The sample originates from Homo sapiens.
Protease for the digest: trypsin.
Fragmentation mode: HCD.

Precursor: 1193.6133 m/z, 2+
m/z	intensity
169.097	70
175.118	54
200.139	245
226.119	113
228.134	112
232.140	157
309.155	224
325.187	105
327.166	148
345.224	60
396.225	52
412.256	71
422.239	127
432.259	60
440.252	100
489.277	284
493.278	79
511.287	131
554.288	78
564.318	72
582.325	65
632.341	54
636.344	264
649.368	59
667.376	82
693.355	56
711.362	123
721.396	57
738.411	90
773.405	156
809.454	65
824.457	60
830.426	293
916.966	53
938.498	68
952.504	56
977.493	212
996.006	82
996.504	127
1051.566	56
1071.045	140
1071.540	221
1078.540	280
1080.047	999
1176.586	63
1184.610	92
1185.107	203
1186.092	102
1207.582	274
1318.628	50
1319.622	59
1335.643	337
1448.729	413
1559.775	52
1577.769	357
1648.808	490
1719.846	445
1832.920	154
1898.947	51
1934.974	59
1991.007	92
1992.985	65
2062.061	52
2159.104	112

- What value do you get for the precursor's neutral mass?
  Mass (neutral) 2385.212 Da, computed as (m/z − 1.00728) × 2.

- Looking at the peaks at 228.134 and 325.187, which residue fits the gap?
  Observed 97.053, residue mass 97.053, matched to proline (P).

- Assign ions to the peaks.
    169.097 PA internal
  175.118 y1
  200.139 a2
  226.119 PAG internal
  228.134 b2
  232.140 y2
  325.187 b3
  327.166 PAGT internal
  345.224 y3
  396.225 b4
  432.259 y4
  440.252 PAGTL internal
  489.277 y5
  511.287 PAGTLA internal
  554.288 b6
  636.344 y6
  649.368 b7-H2O
  667.376 b7
  721.396 b8-NH3
  738.411 b8
  773.405 y7
  809.454 b9
  830.426 y8
  916.966 y17 2+
  938.498 b10
  977.493 y9
  996.006 y19 2+
  996.504 y19 2+ 13C
  1051.566 b11
  1071.045 y21-H2O 2+
  1071.540 y21-NH3 2+
  1078.540 y10
  1080.047 y21 2+
  1184.610 p-H2O 2+
  1185.107 p-NH3 2+
  1207.582 y11
  1318.628 y12-NH3
  1319.622 y12-NH3 13C
  1335.643 y12
  1448.729 y13
  1559.775 y14-H2O
  1577.769 y14
  1648.808 y15
  1719.846 y16
  1832.920 y17
  1991.007 y19
  2159.104 y21

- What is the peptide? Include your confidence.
  NLPAGTLAAQ[Deamidated]LQETFGHFGSLGR (0.99)

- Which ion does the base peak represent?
  You are looking at y21 2+ at m/z 1080.047, which corresponds to the last 21 residues (PAGTLAAQLQETFGHFGSLGR), charge 2+.

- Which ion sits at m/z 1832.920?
  The peak at m/z 1832.920 is y17: the last 17 residues (LAAQLQETFGHFGSLGR), charge 1+.